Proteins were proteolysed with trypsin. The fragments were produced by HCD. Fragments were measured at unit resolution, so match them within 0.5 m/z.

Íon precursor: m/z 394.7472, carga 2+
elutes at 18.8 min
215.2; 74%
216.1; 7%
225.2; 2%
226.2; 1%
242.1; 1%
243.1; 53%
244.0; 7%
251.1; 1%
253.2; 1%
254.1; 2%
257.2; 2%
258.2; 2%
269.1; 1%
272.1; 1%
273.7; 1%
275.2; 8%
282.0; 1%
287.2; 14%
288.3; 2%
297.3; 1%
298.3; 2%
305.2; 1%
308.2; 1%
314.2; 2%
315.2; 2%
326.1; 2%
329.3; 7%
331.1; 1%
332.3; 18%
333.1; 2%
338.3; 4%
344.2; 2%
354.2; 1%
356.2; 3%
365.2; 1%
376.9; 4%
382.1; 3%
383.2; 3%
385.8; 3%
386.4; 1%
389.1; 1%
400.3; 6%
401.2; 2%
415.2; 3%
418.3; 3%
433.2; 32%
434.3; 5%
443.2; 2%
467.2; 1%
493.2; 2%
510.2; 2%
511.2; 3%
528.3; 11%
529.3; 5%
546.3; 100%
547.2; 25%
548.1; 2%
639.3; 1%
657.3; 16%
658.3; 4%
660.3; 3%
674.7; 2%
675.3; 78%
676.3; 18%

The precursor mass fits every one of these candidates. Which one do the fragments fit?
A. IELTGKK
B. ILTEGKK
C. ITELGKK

A fits best. b and y ions matched to peaks: 9 for A, 5 for B and 7 for C.

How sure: firm
Fragment annotation: 215.2 = a2, 243.1 = b2, 257.2 = y2-H2O, 275.2 = y2, 314.2 = y3-H2O, 332.3 = y3, 356.2 = b3, 385.8 = precursor-H2O++, 415.2 = y4-H2O, 433.2 = y4, 434.3 = y4 isotope, 528.3 = y5-H2O, 546.3 = y5, 547.2 = y5 isotope, 657.3 = y6-H2O, 675.3 = y6, 676.3 = y6 isotope